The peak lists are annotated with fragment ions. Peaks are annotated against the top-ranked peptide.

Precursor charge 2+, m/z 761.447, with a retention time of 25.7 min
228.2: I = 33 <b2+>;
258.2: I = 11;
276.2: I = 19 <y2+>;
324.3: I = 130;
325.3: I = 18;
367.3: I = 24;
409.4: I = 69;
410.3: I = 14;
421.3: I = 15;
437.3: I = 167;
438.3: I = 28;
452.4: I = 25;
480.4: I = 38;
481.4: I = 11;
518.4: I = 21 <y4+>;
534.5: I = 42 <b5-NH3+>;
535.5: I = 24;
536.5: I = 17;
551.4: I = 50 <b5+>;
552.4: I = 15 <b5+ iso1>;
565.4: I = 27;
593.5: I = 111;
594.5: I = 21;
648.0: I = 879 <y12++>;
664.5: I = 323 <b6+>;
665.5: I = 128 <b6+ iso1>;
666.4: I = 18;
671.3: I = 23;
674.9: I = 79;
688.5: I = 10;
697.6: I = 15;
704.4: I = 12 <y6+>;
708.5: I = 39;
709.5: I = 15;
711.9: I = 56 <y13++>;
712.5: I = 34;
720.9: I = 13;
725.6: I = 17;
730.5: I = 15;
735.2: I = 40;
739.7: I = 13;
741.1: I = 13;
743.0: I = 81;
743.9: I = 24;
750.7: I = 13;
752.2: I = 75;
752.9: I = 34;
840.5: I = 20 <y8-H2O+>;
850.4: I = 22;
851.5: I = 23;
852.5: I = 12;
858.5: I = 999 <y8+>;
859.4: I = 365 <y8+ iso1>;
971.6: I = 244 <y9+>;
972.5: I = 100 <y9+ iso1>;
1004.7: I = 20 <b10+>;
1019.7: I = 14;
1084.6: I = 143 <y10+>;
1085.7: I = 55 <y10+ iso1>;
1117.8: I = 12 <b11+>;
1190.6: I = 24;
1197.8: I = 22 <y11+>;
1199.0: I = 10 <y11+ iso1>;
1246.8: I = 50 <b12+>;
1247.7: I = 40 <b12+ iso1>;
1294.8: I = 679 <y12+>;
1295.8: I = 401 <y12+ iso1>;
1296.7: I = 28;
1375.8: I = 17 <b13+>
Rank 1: VKPLLIPGGEIEEK
Assignment confidence: 99%
Mods: none; Elemental formula: C70H120N16O21; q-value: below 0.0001; Precursor neutral mass: 1520.879 Da

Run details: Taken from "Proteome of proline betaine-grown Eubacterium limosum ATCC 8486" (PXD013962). The sample derives from Eubacterium limosum. Sample details: strain: ATCC 8486; material: cells; medium: defined medium with 50 mM proline betaine; treatment: growth substrate proline betaine. Enzymatic digestion was performed using trypsin. Instrument of acquisition: Orbitrap Fusion. MS2 resolution: low (0.5 m/z tolerance).